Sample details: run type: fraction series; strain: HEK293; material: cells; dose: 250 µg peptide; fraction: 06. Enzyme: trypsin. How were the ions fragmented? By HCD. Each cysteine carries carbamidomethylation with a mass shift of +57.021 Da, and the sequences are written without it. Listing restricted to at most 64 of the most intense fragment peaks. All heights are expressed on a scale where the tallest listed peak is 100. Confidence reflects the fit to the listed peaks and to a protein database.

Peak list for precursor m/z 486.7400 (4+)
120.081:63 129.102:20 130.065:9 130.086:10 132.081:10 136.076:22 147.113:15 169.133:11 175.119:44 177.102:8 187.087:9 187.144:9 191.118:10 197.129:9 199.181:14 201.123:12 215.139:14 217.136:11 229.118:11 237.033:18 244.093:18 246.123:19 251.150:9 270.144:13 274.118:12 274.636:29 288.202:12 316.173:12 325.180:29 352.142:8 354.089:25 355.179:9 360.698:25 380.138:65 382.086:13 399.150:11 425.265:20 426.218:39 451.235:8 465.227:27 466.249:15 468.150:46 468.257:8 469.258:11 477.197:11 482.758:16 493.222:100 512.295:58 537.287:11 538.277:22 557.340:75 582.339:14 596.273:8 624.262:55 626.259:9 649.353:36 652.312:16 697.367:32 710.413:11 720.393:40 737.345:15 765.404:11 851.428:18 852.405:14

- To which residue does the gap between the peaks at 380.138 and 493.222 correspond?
  The observed gap, 113.084, agrees with the residue mass of leucine or isoleucine (L/I), 113.084.

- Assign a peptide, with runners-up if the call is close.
  - [Gln->pyro-Glu]-QMHLMIDQLMAHSHLR (confidence 99%)

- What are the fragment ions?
  175.119: y1
201.123: int(ID-CO)
229.118: int(ID)
244.093: int(DQ)
251.150: int(HL)
288.202: y2
316.173: y5-H2O(2+)
325.180: y5(2+)
352.142: a3
360.698: y6(2+)
380.138: b3
425.265: y3
426.218: y7(2+)
465.227: a4
482.758: y8(2+)
493.222: b4
512.295: y4
538.277: y9-NH3(2+)
624.262: b5
649.353: y5
720.393: y6
737.345: b6
851.428: y7

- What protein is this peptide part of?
  Nonsense-mediated mRNA decay factor SMG9 (SMG9, Q9H0W8), residues 386 to 401.